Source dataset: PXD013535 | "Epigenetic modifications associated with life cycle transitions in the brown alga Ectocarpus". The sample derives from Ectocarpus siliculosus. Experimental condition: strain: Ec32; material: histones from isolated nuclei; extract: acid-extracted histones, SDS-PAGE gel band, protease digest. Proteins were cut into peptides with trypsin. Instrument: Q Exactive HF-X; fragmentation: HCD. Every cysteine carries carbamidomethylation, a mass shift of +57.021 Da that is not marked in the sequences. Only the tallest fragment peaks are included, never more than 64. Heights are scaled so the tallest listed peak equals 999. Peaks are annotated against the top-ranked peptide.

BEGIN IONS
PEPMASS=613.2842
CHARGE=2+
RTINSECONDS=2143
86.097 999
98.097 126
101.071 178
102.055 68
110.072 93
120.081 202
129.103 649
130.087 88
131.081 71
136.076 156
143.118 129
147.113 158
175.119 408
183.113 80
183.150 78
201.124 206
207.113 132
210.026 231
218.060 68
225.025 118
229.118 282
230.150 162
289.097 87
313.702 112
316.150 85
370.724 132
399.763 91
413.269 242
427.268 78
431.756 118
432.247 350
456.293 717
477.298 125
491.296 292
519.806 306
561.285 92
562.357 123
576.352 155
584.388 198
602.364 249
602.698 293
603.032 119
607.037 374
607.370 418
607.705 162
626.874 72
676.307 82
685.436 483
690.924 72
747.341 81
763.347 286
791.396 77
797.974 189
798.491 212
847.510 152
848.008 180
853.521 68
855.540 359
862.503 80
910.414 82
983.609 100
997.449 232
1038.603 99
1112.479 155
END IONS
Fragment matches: 147.113 y1 +K | 432.247 y4 +PST | 561.285 y5 +E | 676.307 y6 +D | 763.347 y7 +S | 910.414 y8 +F | 997.449 y9 +S | 1112.479 y10 +D | 229.118 b2 +ID | 316.150 b3 +S | 129.103 y1-H2O | 130.087 y1-NH3 | 230.150 y2-H2O | 201.124 a2 | 86.097 imm L/I | 102.055 imm E | 120.081 imm F
Sequences that fit:
1. IDSFSDEPSTK | near certain, 99%
PTMs: none
Molecular formula: C52H80N12O22
Calculated mass: 1224.5510 Da
Explained intensity: 33%
Bond coverage: 8 of 10
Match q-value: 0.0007
Source protein: Nucleolar protein 56 (Esi_0102_0080, D7FGY0)
Species: Ectocarpus siliculosus
Neutral mass: 1224.554 Da
Residues whose order the peaks leave open: P8-T10